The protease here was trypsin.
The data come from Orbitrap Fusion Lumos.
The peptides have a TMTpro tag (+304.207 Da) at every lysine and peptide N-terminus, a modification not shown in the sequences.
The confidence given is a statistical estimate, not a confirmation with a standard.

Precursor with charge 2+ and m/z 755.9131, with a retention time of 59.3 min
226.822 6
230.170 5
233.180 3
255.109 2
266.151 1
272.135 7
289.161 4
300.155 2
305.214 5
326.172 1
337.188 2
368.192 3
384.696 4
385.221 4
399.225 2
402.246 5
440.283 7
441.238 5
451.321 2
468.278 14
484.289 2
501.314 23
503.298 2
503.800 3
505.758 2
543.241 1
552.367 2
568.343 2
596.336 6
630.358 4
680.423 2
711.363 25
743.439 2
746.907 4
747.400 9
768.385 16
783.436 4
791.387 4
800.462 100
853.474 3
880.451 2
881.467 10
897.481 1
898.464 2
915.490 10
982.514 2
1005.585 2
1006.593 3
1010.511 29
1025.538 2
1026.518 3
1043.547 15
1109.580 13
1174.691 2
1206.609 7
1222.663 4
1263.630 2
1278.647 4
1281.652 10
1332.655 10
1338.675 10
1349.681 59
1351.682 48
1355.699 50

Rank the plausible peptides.
YQDGLEVINR
Confidence: 0.99
Other candidates: none in contention

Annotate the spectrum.
y2-NH3 272.135
y2 289.161
internal GLE 300.155
whole tag 305.214
y3-NH3 385.221
internal GLEV 399.225
y3 402.246
a1 440.283
b1 468.278
y4-NH3 484.289
y4 501.314
a2 568.343
b2 596.336
y5 630.358
b3 711.363
y6 743.439
parent-H2O++ 746.907
parent-NH3++ 747.400
b4 768.385
y7-NH3 783.436
y7 800.462
a5 853.474
b5 881.467
y8-H2O 897.481
y8-NH3 898.464
y8 915.490
a6 982.514
b6 1010.511
y9-H2O 1025.538
y9-NH3 1026.518
y9 1043.547
b7 1109.580
b8 1222.663